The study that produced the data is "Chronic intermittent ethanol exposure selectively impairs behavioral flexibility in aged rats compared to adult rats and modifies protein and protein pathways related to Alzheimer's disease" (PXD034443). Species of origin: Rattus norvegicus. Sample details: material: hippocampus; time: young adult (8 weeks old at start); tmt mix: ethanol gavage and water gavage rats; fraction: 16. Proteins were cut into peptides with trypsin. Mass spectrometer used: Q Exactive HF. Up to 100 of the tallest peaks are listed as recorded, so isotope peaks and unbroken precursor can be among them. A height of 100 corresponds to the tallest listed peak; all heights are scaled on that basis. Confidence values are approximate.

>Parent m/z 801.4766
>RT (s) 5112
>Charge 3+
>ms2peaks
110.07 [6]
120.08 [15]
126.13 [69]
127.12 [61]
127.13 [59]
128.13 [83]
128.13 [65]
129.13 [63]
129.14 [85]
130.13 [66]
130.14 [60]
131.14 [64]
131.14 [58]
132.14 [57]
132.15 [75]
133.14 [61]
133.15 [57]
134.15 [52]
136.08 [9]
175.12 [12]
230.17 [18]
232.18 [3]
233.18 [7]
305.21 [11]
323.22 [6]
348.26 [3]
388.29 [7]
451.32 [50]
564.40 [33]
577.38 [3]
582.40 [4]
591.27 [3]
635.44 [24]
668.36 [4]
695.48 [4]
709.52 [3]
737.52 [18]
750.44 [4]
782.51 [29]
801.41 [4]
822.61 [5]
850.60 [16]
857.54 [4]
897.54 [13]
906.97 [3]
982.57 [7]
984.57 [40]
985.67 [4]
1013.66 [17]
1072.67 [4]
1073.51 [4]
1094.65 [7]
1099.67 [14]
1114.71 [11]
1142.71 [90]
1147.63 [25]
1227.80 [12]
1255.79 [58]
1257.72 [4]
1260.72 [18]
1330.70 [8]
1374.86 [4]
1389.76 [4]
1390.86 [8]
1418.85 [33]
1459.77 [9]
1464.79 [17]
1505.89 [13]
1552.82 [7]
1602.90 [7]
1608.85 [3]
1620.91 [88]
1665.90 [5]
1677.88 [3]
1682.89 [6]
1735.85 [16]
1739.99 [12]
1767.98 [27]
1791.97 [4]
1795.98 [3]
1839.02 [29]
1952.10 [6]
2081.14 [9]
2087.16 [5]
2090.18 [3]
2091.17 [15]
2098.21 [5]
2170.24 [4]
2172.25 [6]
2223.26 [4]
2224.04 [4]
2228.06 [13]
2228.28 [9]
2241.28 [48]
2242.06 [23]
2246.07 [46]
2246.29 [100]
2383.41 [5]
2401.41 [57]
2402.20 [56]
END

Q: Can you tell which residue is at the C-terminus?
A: That is lysine (K).

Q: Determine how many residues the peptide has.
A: Its length is 12 residues.

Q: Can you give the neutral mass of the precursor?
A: The neutral mass is 2401.408 Da, from (m/z − 1.00728) × 3.

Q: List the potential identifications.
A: {"(+304.21)-K(+304.21)IYEIYSDFALK(+304.21)": "very strong, 99%"}

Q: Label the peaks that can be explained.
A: imm F (120.08), tag reporter (126.13), tag reporter (127.12), tag reporter (127.13), tag reporter (128.13), tag reporter (128.13), tag reporter (129.13), tag reporter (129.14), tag reporter (130.13), tag reporter (130.14), tag reporter (131.14), tag reporter (131.14), tag reporter (132.14), tag reporter (132.15), tag reporter (133.14), tag reporter (133.15), tag reporter (134.15), imm Y (136.08), tag ion (305.21), y1+ (451.32), y2+ (564.40), y3+ (635.44), a1+ (709.52), b1+ (737.52), y4+ (782.51), a2+ (822.61), b2+ (850.60), y5+ (897.54), y6+ (984.57), a3+ (985.67), b3+ (1013.66), a4+ (1114.71), b4+ (1142.71), y7+ (1147.63), a5+ (1227.80), b5+ (1255.79), y8+ (1260.72), y9+ (1389.76), a6+ (1390.86), b6+ (1418.85), b7+ (1505.89), y10+ (1552.82), b8-H2O+ (1602.90), b8+ (1620.91), y11+ (1665.90), a9+ (1739.99), b9+ (1767.98), b10+ (1839.02), b11+ (1952.10)

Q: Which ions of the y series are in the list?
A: y1, y2, y3, y4, y5, y6, y7, y8, y9, y10 and y11.

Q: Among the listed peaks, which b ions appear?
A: b1, b2, b3, b4, b5, b6, b7, b8, b9, b10 and b11.

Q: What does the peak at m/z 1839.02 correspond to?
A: The ion b10+ gives the peak at m/z 1839.02; it corresponds to the first 10 residues (KIYEIYSDFA), charge 1+.